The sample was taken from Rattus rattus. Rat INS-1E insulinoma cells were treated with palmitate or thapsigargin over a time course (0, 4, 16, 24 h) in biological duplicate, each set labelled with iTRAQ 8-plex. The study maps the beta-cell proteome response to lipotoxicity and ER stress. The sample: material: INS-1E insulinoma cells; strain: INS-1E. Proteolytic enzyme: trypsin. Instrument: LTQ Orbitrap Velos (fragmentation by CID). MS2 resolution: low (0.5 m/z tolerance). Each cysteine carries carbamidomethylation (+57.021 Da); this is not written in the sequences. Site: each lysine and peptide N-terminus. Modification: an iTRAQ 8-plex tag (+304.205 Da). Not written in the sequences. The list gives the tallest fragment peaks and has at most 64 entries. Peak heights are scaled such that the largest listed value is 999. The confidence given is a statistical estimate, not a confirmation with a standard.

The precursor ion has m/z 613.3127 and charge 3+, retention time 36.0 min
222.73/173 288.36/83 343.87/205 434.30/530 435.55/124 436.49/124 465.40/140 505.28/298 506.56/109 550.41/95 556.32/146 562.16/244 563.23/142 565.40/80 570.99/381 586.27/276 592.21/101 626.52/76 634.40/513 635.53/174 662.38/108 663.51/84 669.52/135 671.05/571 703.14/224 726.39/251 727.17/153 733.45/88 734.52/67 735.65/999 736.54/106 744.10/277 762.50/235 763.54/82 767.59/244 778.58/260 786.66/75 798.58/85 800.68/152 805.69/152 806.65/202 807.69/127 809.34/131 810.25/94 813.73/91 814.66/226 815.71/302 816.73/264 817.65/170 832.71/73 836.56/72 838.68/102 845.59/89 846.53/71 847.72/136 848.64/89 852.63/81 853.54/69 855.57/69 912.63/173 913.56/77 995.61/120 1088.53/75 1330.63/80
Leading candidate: EAEQM[Oxidation]GGELERLR
Conf.: fairly confident, 90%
Modifications: oxidation on M5; Elemental formula: C68[13C]7H128N23[15N]O27S; Calculated monoisotopic mass: 1836.9307 Da; Measured neutral mass: 1836.916 Da; Order not fixed by the main ion series: L9-E10
Peak labels: 288.36 = y2; 222.73 = y3^2; 343.87 = y5^2; 815.71 = y6; 465.40 = y8^2; 703.14 = y12^2; 434.30 = b1; 505.28 = b2; 634.40 = b3; 762.50 = b4; 832.71 = b12^2; 556.32 = y4-NH3; 669.52 = y5-NH3; 855.57 = y7-NH3; 635.53 = b3 isotope; 763.54 = b4 isotope